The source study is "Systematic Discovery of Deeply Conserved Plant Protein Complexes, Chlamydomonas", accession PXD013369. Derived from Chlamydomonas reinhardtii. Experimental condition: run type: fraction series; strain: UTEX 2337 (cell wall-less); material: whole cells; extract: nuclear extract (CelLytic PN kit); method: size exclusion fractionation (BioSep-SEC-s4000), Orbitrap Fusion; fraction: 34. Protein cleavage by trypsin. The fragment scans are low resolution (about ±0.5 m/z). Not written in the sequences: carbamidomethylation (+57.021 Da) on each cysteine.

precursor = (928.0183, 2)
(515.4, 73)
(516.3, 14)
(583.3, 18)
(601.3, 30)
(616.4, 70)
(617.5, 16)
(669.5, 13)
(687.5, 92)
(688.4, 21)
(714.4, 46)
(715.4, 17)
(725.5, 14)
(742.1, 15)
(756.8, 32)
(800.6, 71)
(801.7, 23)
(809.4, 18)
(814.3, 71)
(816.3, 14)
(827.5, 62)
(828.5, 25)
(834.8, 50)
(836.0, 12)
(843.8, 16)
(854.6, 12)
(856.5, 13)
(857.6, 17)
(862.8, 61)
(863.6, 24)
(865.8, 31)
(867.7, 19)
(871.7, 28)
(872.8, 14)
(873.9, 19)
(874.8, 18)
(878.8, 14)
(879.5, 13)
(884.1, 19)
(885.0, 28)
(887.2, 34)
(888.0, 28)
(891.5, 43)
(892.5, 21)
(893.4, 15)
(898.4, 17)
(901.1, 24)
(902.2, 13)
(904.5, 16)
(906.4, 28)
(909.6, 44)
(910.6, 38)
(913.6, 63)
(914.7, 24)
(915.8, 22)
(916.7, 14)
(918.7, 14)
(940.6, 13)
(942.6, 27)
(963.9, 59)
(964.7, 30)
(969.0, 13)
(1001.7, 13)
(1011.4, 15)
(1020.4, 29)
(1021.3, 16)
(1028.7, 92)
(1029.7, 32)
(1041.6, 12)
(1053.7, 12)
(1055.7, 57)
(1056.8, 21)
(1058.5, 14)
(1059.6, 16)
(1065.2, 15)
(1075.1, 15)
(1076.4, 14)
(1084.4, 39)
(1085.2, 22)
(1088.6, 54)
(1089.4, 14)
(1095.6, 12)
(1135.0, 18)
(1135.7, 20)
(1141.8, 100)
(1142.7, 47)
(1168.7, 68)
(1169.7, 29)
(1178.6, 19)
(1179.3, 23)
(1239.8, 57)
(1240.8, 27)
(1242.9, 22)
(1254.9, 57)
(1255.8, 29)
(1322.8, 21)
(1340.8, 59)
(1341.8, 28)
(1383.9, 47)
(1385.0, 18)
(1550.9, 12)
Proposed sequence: VEDKEILDLLATPISAK [0.99]
PTMs: none
Elemental formula: C83H143N19O28
Precursor error: -7.0 ppm
Intensity explained: 54%
Source protein: Peptidase M24 domain-containing protein (CHLRE_13g604650v5, A8JAW4)
Position in protein: 353-369
Residues the ladder does not order: P13-I14, S15-K17
Fragment annotation:
515.4	y5
516.3	y5 13C
583.3	b5-H2O
601.3	b5
616.4	y6
617.5	y6 13C
669.5	y7-H2O
687.5	y7
688.4	y7 13C
714.4	b6
715.4	b6 13C
756.8	y14++
800.6	y8
801.7	y8 13C
814.3	y15++
827.5	b7
828.5	b7 13C
878.8	y16++
913.6	y9
914.7	y9 13C
942.6	b8
1028.7	y10
1029.7	y10 13C
1055.7	b9
1056.8	b9 13C
1141.8	y11
1142.7	y11 13C
1168.7	b10
1169.7	b10 13C
1239.8	b11
1240.8	b11 13C
1254.9	y12
1255.8	y12 13C
1322.8	b12-H2O
1340.8	b12
1341.8	b12 13C
1383.9	y13
1385.0	y13 13C
1550.9	b14